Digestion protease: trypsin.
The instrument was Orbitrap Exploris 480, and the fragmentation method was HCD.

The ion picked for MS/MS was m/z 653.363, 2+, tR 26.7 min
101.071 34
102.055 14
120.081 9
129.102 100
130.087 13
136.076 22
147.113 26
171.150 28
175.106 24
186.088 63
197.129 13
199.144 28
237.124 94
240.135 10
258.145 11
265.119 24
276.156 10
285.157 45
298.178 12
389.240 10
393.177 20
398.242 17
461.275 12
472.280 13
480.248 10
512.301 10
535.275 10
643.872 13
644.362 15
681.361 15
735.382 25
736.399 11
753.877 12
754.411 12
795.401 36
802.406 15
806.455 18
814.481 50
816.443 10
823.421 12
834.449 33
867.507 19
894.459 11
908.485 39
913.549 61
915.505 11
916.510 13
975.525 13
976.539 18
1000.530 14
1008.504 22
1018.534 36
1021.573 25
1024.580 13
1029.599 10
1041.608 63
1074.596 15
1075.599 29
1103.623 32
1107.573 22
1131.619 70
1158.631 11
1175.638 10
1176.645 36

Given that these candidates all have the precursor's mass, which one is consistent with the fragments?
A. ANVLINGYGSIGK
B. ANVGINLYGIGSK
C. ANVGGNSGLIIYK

Best fit: A
b and y ions with a match: 9 for A, 5 for B and 4 for C.

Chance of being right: 99%
Peak identities: {"129.102": "y1-H2O", "130.087": "y1-NH3", "136.076": "Imm-Y", "147.113": "y1", "186.088": "b2", "240.135": "internal-GSI-H2O", "258.145": "internal-GSI", "285.157": "b3", "398.242": "b4", "461.275": "y5", "644.362": "precursor-H2O++", "681.361": "y7", "795.401": "y8", "908.485": "y9", "1021.573": "y10", "1103.623": "y11-NH3"}
Probably co-isolated: VVVNATEIGFEK, charge 2, m/z 653.36; its peaks: b2 199.144, y2 276.156, y4 480.248, y7 823.421, y8 894.459, y9 1008.504, y10 1107.573